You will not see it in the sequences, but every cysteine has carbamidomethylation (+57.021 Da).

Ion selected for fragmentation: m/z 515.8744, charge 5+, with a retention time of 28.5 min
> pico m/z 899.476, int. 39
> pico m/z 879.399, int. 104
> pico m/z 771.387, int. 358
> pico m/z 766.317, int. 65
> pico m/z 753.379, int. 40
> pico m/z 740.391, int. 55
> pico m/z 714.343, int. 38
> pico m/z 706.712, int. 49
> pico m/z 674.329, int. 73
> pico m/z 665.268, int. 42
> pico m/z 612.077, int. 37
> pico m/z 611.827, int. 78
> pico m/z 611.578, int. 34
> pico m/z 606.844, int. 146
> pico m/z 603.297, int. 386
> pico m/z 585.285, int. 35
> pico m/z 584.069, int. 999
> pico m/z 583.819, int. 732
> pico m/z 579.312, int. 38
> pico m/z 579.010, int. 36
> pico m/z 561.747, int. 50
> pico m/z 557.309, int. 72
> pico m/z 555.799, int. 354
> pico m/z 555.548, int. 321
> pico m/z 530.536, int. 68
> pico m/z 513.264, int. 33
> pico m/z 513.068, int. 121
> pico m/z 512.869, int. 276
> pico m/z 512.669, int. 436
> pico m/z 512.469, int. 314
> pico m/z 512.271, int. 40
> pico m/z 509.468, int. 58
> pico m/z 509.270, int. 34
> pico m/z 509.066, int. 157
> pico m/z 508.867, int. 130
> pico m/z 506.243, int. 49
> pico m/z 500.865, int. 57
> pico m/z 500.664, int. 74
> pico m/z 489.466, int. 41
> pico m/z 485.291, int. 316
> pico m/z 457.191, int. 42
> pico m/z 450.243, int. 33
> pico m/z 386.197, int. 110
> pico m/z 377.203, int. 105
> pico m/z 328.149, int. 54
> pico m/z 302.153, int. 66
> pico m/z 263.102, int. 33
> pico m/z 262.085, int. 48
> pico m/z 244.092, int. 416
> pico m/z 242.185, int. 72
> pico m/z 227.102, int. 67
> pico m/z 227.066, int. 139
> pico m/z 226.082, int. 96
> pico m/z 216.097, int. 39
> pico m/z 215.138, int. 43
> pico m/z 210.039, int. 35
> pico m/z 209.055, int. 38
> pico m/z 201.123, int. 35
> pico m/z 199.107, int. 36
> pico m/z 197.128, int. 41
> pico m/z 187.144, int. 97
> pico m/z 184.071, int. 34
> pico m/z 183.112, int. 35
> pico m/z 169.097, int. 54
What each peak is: a2+ 216.097; b2-H2O+ 226.082; b2-NH3+ 227.066; b2+ 244.092; y5++ 302.153; internal PET 328.149; y3+ 377.203; y7++ 386.197; y8++ 450.243; internal PETE 457.191; y13+++ 485.291; y4+ 506.243; precursor-H2O^5 512.271; precursor-NH3^5 512.469; precursor-NH3^5 isotope 512.669; precursor-NH3^5 2nd isotope 512.869; precursor-NH3^5 3rd isotope 513.068; y10++ 557.309; b9++ 561.747; y5-H2O+ 585.285; y5+ 603.297; y11++ 606.844; y6+ 674.329; y18+++ 706.712; y19+++ 740.391; y7-H2O+ 753.379; y7+ 771.387; y8+ 899.476
Likeliest peptide: DQLTCNKFDLKVTIKPAPETEK - 99%
Molecular formula: C113H187N29O37S; Error: -0.3 ppm; Share of listed intensity explained: 48%; Order not shown by the fragments: D1-Q2, C5-D9, L10-K11, T13-I14, T20-K22

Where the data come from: Proteins digested either in solution (ISD) or by protein aggregation capture (PAC); optional plasma pretreatments coded SMSC and RPR; LC-MS/MS proteomics. Protein digestion was performed with trypsin. How were the ions fragmented? By HCD.